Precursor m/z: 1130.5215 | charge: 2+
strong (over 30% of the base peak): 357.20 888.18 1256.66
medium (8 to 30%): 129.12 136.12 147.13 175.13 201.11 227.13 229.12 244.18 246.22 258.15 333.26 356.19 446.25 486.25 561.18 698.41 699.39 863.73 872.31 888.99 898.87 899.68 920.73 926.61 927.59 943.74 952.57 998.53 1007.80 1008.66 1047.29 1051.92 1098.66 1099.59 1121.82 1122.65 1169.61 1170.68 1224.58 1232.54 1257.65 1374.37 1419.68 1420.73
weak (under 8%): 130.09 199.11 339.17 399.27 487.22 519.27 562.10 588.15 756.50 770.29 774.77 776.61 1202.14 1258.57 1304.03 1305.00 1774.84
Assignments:
- y1+, 147.13
- y2+, 246.22
- y3+, 333.26
- y4+, 446.25
- y6+, 698.41
- y8+, 926.61
- y10+, 1098.66
- y11+, 1169.61
- y12+, 1256.66
- y13+, 1419.68
- y14++, 774.77
- y16+, 1774.84
- y16++, 888.18
- y17++, 952.57
- b2+, 229.12
- b3+, 357.20
- b4+, 486.25
- y1-H2O+, 129.12
- b3-H2O+, 339.17
- a2+, 201.11
- parent-H2O++, 1121.82
- imm Y, 136.12
- b4+ iso1, 487.22
- y6+ iso1, 699.39
- y8+ iso1, 927.59
- y10+ iso1, 1099.59
- y11+ iso1, 1170.68
- y12+ iso1, 1257.65
- y13+ iso1, 1420.73
Candidate sequences:
  DLQEPEEYSAGDLDHDLSVK, 99%
Modified residues: none
Formula: C96H146N24O39
Calculated mass: 2259.0179 Da
Share of listed intensity explained: 57%
Cleavages seen: 14 of 19
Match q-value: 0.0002
Protein's organism: Mus musculus
Observed mass: 2259.028 Da

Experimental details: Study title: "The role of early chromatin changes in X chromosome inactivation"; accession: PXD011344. Species sampled: Mus musculus. The sample: strain: TX1072 female embryonic stem cell line or derived clone; material: embryonic stem cell nuclear extract; extract: anti-FLAG immunoprecipitation, on-bead digest. Enzyme: trypsin. Fragment spectra were generated by HCD and measured on Orbitrap Fusion. The fragment scans are low resolution (about ±0.5 m/z).